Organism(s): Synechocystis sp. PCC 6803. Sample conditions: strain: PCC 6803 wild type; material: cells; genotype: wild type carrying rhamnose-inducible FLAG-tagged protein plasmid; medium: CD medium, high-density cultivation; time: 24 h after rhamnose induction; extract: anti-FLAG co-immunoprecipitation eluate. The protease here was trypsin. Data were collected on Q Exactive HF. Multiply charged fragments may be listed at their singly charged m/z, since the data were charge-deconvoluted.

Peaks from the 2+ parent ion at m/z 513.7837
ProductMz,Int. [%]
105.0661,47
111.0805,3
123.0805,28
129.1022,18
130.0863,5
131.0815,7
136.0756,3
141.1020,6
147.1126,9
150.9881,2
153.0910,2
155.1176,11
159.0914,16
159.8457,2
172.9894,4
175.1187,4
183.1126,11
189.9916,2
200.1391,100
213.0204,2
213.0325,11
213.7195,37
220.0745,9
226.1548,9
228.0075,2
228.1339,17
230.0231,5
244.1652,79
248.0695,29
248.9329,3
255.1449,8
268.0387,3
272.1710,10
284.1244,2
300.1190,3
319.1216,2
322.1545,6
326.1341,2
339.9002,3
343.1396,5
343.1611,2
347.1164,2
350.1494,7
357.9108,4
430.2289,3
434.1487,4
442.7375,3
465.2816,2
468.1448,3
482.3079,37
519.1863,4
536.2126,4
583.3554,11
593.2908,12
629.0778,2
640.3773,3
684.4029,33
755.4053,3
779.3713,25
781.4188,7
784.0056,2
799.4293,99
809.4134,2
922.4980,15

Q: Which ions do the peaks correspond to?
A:
- y1+, 175.1187
- a2+, 200.1391
- b2+, 228.1339
- y2-NH3+, 255.1449
- y2+, 272.1710
- b3-NH3+, 326.1341
- b3+, 343.1611
- y4-NH3+, 465.2816
- y4+, 482.3079
- y5+, 583.3554
- y6+, 684.4029
- y7-H2O+, 781.4188
- y7+, 799.4293

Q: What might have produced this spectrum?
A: NIDTTPIPR
Reliability: firm
Also possible: none